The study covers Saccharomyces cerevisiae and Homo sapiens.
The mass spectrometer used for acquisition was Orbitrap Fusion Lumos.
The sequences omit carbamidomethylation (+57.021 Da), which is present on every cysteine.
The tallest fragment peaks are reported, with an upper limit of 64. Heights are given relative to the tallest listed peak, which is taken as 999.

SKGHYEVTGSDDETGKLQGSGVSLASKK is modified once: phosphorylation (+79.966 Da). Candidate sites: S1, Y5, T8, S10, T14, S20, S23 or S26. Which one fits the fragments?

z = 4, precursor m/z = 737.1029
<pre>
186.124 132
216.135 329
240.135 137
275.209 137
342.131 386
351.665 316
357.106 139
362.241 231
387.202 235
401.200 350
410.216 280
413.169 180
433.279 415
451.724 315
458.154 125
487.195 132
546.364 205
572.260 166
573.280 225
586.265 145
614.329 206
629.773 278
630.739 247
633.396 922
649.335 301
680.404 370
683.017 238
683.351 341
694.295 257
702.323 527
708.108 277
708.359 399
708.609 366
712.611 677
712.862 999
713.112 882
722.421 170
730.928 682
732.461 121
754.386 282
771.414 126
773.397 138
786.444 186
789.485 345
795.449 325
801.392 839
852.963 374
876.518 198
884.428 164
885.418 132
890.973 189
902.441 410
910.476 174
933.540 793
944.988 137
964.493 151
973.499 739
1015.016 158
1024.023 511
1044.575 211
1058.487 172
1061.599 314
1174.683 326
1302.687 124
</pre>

Ion evidence (b8^2 at 451.724 and b8 at 902.441) fits S10, not T8. y15^2 at 730.928, y16^2 at 795.449 and y17^2 at 852.963 can be matched with the modification on S10, but not with it on T14. Checked against b6 at 702.323, b7 at 801.392 and b8 at 902.441: S10 fits, no fit for Y5. With the modification at S10, the peptide reads SKGHYEVTGS[Phospho]DDETGKLQGSGVSLASKK.

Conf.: almost certain
Peak annotations: {"275.209": "y2", "362.241": "y3", "433.279": "y4", "546.364": "y5", "633.396": "y6", "732.461": "y7", "789.485": "y8", "876.518": "y9", "933.540": "y10", "1061.599": "y11", "1174.683": "y12", "680.404": "y14^2", "730.928": "y15^2", "795.449": "y16^2", "852.963": "y17^2", "910.476": "y18^2", "216.135": "b2", "410.216": "b4", "573.280": "b5", "702.323": "b6", "351.665": "b6^2", "801.392": "b7", "401.200": "b7^2", "902.441": "b8", "451.724": "b8^2", "1044.575": "y11-NH3", "722.421": "y15-NH3^2", "786.444": "y16-H2O^2", "944.988": "y19-H3PO4^2", "973.499": "y20-H3PO4^2", "1024.023": "y21-H3PO4^2", "884.428": "b8-H2O", "885.418": "b8-NH3", "572.260": "b11-H3PO4^2", "629.773": "b12-H3PO4^2", "694.295": "b13-H3PO4^2", "1058.487": "b21-H3PO4^2", "773.397": "a7", "712.611": "precursor-H3PO4^4", "186.124": "internal KG", "487.195": "internal GHYE", "712.862": "precursor-H3PO4^4 iso1", "713.112": "precursor-H3PO4^4 iso2"}